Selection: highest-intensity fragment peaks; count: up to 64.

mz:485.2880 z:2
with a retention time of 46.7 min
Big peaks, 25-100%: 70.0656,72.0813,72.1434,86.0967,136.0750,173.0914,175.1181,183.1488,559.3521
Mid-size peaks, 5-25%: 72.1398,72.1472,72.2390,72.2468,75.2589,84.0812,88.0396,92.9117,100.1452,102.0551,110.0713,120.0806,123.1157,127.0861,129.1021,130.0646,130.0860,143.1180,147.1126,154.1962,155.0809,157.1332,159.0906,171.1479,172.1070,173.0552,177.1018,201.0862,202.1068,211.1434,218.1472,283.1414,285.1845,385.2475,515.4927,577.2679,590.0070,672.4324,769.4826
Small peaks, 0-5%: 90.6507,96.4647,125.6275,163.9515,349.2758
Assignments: immonium P at 70.0656, immonium L/I at 86.0967, int PL-CO at 183.1488, y5 at 559.3521, a2 at 173.0914, y1 at 175.1181, y7 at 769.4826, y6 at 672.4324, int PL at 211.1434, immonium E at 102.0551, b2 at 201.0862, y7++ at 385.2475
Matches:
#1 AEPLGLTIR (confidence 0.99)
PTMs: none
Chemical formula: C43H76N12O13
Matched intensity: 50%
Backbone bonds with an ion: 4 of 8
Measured neutral mass: 968.561 Da
Order taken from the database: A1-E2, G5-I8

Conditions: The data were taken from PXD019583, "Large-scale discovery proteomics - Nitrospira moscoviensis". The sample originates from Nitrospira moscoviensis. The sample: run type: fraction series; strain: M-1; genome: NZ_CP011801.1; material: cells; medium: NOB mineral salts medium with nitrite; setting: membrane bioreactor, steady state; extract: soluble protein fraction, high pH reversed-phase fractionated; fraction: high pH fraction 8. Enzyme: trypsin. Instrument used: Q Exactive.